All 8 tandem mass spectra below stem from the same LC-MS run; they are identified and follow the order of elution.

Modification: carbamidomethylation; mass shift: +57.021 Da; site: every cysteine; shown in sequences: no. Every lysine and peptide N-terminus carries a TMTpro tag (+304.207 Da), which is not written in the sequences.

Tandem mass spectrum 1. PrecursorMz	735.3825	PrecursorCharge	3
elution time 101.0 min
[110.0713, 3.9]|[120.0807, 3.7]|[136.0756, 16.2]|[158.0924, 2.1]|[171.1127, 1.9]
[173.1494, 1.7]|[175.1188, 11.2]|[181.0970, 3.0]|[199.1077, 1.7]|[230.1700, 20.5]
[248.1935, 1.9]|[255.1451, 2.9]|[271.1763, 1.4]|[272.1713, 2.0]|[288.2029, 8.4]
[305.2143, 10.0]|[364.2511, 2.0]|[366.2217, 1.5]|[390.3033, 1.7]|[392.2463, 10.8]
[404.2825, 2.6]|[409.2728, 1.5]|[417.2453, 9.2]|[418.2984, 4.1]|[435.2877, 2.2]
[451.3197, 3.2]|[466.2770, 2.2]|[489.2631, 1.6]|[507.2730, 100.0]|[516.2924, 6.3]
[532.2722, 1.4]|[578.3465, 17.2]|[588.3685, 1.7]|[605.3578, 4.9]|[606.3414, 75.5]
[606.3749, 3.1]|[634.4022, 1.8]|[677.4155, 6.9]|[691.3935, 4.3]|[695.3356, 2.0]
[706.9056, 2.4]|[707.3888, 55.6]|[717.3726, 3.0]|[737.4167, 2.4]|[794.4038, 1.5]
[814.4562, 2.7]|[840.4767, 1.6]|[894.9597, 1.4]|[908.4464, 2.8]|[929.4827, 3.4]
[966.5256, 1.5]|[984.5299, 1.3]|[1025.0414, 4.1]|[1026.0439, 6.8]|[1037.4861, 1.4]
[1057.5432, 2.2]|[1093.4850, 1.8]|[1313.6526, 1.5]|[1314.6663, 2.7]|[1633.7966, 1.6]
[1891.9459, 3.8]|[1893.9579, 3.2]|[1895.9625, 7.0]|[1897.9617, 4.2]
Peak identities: 120.0807 imm F, 136.0756 imm Y, 158.0924 y1-NH3, 175.1188 y1, 255.1451 y2-NH3, 272.1713 y2, 305.2143 tag ion, 404.2825 b1, 516.2924 y4, 588.3685 b3-H2O, 606.3749 b3, 677.4155 b4, 814.4562 y7, 840.4767 b5, 929.4827 y8, 966.5256 b7-H2O, 984.5299 b7, 1057.5432 y9
Call: VTTAYGSYQDANIPFPR - good, 90%
Calculated mass: 2203.1234 Da; Error: +1.0 ppm; Bonds covered: 11 of 16; Order not shown by the fragments: G6-S7, A11-I13, P14-F15

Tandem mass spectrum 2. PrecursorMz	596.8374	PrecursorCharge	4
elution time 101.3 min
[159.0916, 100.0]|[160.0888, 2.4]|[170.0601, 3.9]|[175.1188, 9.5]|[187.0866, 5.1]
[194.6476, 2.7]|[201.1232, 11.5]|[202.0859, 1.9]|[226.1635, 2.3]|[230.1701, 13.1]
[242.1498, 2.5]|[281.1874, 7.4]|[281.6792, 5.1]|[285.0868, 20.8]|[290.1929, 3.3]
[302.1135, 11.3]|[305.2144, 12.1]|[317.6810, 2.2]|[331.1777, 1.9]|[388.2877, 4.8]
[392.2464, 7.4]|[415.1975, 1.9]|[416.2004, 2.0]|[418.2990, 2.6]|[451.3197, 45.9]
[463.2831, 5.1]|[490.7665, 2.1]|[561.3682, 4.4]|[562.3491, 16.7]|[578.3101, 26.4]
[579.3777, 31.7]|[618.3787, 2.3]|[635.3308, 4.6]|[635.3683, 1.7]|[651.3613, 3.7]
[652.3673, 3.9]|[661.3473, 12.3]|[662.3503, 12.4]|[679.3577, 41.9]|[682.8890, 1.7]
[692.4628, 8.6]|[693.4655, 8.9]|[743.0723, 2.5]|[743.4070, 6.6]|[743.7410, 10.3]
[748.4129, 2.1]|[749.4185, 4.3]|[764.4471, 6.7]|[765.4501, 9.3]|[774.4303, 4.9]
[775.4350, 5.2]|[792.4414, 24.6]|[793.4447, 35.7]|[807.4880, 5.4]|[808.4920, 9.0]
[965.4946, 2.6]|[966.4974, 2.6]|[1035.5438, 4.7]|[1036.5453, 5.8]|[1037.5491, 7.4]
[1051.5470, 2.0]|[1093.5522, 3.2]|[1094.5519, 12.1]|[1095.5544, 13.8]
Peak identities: 175.1188 y1, 305.2144 tag ion, 418.2990 b1, 618.3787 b3, 749.4185 b4
Call: LAEMDRDLMVGKLER - good, 90%
Calculated mass: 2383.3213 Da; Error: -0.3 ppm; Bonds covered: 4 of 14; Order not shown by the fragments: A2-E3, D5-E14

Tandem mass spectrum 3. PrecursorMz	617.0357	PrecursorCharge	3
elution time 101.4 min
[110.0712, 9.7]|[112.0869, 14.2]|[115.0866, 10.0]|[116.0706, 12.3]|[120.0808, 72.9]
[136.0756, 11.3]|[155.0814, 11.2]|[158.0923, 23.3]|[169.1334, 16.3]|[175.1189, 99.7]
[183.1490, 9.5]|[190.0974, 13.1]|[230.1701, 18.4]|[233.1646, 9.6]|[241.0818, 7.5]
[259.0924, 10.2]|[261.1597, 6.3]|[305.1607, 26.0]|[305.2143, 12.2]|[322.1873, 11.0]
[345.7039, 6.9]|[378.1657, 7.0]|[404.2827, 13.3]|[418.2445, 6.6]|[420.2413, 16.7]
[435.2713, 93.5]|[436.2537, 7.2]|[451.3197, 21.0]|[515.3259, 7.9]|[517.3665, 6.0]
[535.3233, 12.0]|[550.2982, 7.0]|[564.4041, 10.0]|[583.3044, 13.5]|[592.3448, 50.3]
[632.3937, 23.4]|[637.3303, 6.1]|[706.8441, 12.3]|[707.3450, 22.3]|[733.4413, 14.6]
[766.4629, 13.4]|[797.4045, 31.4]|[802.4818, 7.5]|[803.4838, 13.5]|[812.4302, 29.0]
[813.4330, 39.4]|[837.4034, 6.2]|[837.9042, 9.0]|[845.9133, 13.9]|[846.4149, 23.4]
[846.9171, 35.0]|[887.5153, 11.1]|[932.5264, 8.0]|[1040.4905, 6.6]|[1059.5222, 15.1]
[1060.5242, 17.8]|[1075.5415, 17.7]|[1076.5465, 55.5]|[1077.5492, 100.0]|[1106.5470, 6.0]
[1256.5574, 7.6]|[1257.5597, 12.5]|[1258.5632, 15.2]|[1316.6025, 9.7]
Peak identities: 305.2143 tag ion, 404.2827 b1, 451.3197 y1, 517.3665 b2, 564.4041 y2, 632.3937 b3, 733.4413 b4, 766.4629 y4, 887.5153 b6
Call: VLDTPGPVSDLK - good, 90%
Calculated mass: 1848.0854 Da; Error: -0.0 ppm; Bonds covered: 8 of 11; Order not shown by the fragments: P5-G6, P7-V8, S9-D10
Further peaks fit a co-eluting peptide: DYVDLFR/2 at m/z 616.34, with 175.1189 y1, 322.1873 y2, 435.2713 y3, 550.2982 y4, 583.3044 b2, 797.4045 b4, 812.4302 y6

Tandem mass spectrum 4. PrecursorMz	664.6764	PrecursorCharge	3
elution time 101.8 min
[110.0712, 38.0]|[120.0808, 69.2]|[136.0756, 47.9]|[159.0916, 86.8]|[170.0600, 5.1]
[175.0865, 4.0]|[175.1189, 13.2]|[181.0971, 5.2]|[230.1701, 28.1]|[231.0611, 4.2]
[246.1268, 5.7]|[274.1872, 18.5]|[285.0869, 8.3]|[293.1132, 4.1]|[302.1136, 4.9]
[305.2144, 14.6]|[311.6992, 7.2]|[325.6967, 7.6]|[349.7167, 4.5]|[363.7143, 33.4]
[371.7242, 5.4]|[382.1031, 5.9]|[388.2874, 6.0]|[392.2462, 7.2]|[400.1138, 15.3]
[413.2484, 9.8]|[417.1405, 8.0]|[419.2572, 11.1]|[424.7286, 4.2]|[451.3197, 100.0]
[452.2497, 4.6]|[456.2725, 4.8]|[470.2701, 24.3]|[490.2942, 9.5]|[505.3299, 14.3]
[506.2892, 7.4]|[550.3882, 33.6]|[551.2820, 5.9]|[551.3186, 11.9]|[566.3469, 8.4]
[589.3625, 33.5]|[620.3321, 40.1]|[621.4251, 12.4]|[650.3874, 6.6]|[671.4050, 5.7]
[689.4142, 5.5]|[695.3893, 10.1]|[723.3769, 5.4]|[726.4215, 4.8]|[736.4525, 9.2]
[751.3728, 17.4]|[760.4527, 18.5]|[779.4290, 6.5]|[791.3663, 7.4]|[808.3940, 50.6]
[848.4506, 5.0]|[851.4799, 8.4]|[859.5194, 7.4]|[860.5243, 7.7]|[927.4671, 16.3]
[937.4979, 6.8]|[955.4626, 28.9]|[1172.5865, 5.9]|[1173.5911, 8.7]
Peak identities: 120.0808 imm F, 159.0916 imm W, 231.0611 internal DD, 302.1136 internal WD, 305.2144 tag ion, 417.1405 internal WDD, 419.2572 b1, 451.3197 y1, 506.2892 b2, 550.3882 y2, 620.3321 b3, 621.4251 y3, 723.3769 a4, 736.4525 y4, 751.3728 b4, 791.3663 b5-NH3, 808.3940 b5, 851.4799 y5, 927.4671 a6, 955.4626 b6
Call: NSNMGFWDDAVK - firm, 99%
Calculated mass: 1991.0068 Da; Error: +0.3 ppm; Bonds covered: 11 of 11; Order not shown by the fragments: none
Further peaks fit a co-eluting peptide: SLPSAVYCIEDK/3 at m/z 664.03, with 505.3299 b2, 566.3469 y2, 689.4142 b4, 695.3893 y3, 760.4527 b5, 859.5194 b6

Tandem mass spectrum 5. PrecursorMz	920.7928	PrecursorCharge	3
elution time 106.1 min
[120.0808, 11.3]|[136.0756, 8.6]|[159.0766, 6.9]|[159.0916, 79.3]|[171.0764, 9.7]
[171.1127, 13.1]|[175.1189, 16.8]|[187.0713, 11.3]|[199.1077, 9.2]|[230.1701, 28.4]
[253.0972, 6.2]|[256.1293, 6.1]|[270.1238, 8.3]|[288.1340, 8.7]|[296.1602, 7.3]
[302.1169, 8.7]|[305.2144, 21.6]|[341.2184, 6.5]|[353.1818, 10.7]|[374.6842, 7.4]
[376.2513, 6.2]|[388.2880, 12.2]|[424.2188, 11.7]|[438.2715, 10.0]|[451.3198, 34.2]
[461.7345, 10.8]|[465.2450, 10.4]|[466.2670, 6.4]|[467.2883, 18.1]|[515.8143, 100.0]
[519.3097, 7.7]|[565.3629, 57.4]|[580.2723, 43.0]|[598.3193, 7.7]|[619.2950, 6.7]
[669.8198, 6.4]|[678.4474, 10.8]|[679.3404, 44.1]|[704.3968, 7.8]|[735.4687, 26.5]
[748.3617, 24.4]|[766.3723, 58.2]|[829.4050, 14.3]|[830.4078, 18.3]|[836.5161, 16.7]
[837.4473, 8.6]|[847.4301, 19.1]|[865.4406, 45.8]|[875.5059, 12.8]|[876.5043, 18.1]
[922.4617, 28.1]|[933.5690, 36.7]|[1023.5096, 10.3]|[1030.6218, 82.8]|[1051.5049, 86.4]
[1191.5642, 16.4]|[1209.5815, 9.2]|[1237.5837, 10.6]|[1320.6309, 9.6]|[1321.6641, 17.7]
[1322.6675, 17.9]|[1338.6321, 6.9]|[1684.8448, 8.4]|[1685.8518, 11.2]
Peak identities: 159.0766 internal TG, 159.0916 imm W, 171.1127 internal GI, 187.0713 internal GE, 199.1077 internal TP, 256.1293 internal PTG, 270.1238 internal WT-H2O, 288.1340 internal WT, 296.1602 internal TPP, 305.2144 tag ion, 353.1818 internal PPTG, 451.3198 y1, 465.2450 b1, 466.2670 internal PPTGI, 467.2883 y6++, 515.8143 y7++, 565.3629 y2, 580.2723 b2, 678.4474 y3, 679.3404 b3, 735.4687 y4, 748.3617 b4-H2O, 766.3723 b4, 836.5161 y5, 837.4473 a5, 847.4301 b5-H2O, 865.4406 b5, 922.4617 b6, 933.5690 y6, 1023.5096 a7, 1030.6218 y7, 1051.5049 b7, 1209.5815 a8, 1237.5837 b8, 1320.6309 b9-H2O, 1338.6321 b9
Call: CDVSVGEWTMCTPPTGINK - firm, 99%
Calculated mass: 2759.3578 Da; Error: -0.4 ppm; Bonds covered: 16 of 18; Order not shown by the fragments: M10-T12

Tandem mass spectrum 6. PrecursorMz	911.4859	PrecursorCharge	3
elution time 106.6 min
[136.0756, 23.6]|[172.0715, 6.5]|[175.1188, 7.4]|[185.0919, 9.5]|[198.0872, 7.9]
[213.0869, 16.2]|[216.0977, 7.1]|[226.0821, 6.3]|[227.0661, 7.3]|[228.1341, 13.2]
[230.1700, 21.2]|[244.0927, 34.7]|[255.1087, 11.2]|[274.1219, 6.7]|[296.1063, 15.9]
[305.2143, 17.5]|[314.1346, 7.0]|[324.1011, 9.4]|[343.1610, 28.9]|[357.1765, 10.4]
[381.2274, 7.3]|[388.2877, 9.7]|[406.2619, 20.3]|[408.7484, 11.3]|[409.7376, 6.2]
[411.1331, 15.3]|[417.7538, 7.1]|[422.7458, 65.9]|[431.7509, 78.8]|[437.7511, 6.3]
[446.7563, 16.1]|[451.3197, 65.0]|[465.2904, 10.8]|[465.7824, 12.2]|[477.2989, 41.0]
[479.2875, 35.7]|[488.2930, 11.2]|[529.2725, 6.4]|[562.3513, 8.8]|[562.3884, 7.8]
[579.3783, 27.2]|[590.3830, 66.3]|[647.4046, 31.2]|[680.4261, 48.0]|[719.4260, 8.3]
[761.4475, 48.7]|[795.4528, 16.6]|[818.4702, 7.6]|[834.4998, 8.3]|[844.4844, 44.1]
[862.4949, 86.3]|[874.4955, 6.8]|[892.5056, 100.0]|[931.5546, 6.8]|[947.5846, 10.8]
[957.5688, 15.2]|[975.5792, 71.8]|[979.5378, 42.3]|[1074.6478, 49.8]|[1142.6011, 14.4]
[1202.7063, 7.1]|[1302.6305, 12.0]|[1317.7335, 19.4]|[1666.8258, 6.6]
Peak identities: 136.0756 imm Y, 172.0715 internal GN, 185.0919 internal SP, 198.0872 internal NT-H2O, 213.0869 internal PD, 216.0977 internal NT, 228.1341 internal VQ, 244.0927 internal QD, 274.1219 internal IC, 296.1063 internal CY-CO, 305.2143 tag ion, 314.1346 internal PDT, 324.1011 internal CY, 343.1610 internal VQD, 357.1765 internal QDI, 406.2619 b1, 411.1331 internal CYS, 437.7511 y5-H2O++, 446.7563 y5++, 451.3197 y1, 477.2989 b2, 562.3513 y2-NH3, 562.3884 a3, 579.3783 y2, 590.3830 b3, 647.4046 b4, 680.4261 y3, 761.4475 b5, 795.4528 y4, 834.4998 a6, 844.4844 b6-H2O, 862.4949 b6, 874.4955 y5-H2O, 892.5056 y5, 947.5846 a7, 957.5688 b7-H2O, 975.5792 b7, 979.5378 y6, 1074.6478 b8, 1142.6011 y7, 1202.7063 b9, 1302.6305 y8, 1317.7335 b10
Call: TAIGNTLVQDICYSPDTQK - firm, 99%
Calculated mass: 2731.4348 Da; Error: +0.4 ppm; Bonds covered: 18 of 18; Order not shown by the fragments: none

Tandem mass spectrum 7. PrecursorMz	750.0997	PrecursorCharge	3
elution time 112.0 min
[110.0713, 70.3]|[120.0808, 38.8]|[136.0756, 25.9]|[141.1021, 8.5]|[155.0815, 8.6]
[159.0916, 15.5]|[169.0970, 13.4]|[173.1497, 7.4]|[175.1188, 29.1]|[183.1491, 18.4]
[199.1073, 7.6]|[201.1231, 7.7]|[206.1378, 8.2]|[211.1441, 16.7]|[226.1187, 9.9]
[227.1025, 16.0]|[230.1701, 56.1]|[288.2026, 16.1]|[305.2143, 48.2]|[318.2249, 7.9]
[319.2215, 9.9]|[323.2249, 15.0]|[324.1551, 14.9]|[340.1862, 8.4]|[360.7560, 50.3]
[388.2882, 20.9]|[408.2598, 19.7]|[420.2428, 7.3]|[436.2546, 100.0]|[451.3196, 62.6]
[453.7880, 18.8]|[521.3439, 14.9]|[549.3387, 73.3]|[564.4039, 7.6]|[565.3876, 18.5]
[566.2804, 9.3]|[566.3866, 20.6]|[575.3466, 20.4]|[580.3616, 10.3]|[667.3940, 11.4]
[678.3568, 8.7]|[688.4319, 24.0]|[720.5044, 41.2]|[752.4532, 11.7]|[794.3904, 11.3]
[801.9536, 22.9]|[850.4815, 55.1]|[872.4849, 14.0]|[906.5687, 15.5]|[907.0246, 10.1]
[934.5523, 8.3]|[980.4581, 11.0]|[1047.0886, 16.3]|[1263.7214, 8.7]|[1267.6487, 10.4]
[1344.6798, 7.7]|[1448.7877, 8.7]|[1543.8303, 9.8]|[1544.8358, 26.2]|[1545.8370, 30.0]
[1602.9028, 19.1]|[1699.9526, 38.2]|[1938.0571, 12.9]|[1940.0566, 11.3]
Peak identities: 183.1491 internal LP-CO, 199.1073 internal PE-CO, 211.1441 internal LP, 227.1025 internal PE, 305.2143 tag ion, 324.1551 internal PPE, 340.1862 internal PEI, 360.7560 y3++, 408.2598 a1, 436.2546 b1, 451.3196 y1, 453.7880 y5++, 521.3439 a2, 549.3387 b2, 566.2804 internal PPEIE, 720.5044 y3, 801.9536 y11++, 850.4815 y12++, 872.4849 b5, 906.5687 y5, 907.0246 y13++, 1263.7214 y8, 1602.9028 y11, 1699.9526 y12
Call: MLPPEIELDADLRK - firm, 99%
Calculated mass: 2247.2794 Da; Error: -0.9 ppm; Bonds covered: 8 of 13; Order not shown by the fragments: P4-E5, E7-D9, A10-D11, L12-R13
Further peaks fit a co-eluting peptide: GVNLPGAAVDLPAVSEK/3 at m/z 749.11, with 575.3466 b3, 580.3616 y2, 667.3940 y3, 688.4319 b4, 934.5523 y6

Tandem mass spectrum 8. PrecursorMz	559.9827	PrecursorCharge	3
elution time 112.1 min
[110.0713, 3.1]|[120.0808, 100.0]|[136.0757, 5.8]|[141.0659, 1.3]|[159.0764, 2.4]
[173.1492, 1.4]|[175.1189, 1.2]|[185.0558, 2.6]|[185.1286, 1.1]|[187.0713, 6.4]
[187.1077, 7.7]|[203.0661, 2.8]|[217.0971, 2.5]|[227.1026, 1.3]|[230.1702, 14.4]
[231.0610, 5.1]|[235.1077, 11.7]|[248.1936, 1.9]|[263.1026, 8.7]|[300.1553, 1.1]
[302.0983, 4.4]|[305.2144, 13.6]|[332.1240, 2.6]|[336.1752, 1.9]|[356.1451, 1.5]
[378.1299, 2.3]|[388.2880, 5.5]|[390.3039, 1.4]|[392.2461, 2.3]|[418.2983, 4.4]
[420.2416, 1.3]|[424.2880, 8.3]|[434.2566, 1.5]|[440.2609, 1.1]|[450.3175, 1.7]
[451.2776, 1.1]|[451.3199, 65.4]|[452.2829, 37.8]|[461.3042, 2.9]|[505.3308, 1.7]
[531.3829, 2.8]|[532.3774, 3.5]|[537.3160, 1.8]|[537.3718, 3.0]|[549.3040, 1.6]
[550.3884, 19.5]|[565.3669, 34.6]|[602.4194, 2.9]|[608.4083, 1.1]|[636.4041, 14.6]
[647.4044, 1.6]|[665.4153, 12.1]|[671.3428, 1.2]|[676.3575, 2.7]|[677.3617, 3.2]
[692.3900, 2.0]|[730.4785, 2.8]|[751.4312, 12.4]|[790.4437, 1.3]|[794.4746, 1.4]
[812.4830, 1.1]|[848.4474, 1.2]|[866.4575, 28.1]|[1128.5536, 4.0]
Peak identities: 120.0808 imm F, 159.0764 internal AD-CO, 185.1286 internal LA, 187.0713 internal AD, 203.0661 internal DD-CO, 231.0610 internal DD, 235.1077 internal DF-CO, 263.1026 internal DF, 300.1553 internal LAD, 302.0983 internal ADD, 305.2144 tag ion, 378.1299 internal DDF, 424.2880 a1, 451.3199 y1, 452.2829 b1, 532.3774 y2-H2O, 537.3718 a2, 550.3884 y2, 565.3669 b2, 608.4083 a3, 636.4041 b3, 647.4044 y3-H2O, 665.4153 y3, 751.4312 b4, 794.4746 y4-H2O, 812.4830 y4, 848.4474 b5-H2O, 866.4575 b5, 1128.5536 b7
Call: FLADDFDVK - firm, 99%
Calculated mass: 1676.9271 Da; Error: -0.5 ppm; Bonds covered: 8 of 8; Order not shown by the fragments: none

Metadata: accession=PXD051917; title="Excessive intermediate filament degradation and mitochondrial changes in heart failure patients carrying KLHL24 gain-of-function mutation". The analysed material came from Homo sapiens. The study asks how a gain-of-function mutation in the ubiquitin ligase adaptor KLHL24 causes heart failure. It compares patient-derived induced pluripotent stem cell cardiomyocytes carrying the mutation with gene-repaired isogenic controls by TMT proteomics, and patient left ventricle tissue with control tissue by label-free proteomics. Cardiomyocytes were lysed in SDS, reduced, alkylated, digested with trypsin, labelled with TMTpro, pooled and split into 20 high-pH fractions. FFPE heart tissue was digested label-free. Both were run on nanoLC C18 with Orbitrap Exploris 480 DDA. The enzyme used for digestion was trypsin. How were the spectra acquired? On Orbitrap Exploris 480, using HCD.